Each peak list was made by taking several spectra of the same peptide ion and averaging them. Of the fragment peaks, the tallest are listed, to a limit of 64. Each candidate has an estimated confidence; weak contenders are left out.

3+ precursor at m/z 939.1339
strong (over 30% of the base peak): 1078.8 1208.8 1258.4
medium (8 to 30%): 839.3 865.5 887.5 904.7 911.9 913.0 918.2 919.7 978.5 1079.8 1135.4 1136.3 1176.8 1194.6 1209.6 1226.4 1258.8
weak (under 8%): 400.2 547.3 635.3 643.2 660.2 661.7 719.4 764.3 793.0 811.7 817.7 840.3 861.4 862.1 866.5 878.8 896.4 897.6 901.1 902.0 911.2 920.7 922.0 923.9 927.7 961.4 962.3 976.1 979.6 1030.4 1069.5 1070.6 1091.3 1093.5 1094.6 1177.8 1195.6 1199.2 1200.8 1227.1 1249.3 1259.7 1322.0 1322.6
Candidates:
* NWVM[Oxidation]IPHVTHFDKTDITELEAFR (very strong, 99%)
Chemical formula: C128H191N33O37S
Calculated mass: 2814.3799 Da
Intensity explained: 52%
Bond coverage: 14 of 22
Protein match: Dihydrolipoyllysine-residue acetyltransferase component of pyruvate dehydrogenase complex (aceF, P06959)
Location: 419-441
Protein's organism: Escherichia coli
Order taken from the database: N1-W2, P6-V8, F11-D12, L19-R23
Fragment ions: y5 635.3; y6 764.3; y7 865.5; y8 978.5; y9 1093.5; y10 1194.6; y11 1322.6; y13++ 793.0; y14++ 861.4; y15++ 911.9; y18++ 1078.8; y19++ 1135.4; y20++ 1208.8; y21++ 1258.4; y21+++ 839.3; b3 400.2; b5 660.2; b15++ 919.7; b16++ 976.1; y7 13C 866.5; y8 13C 979.6; y10 13C 1195.6

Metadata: Sample species: Escherichia coli. Fragmentation method: CID. Low-resolution MS/MS; allow 0.5 m/z on fragment masses.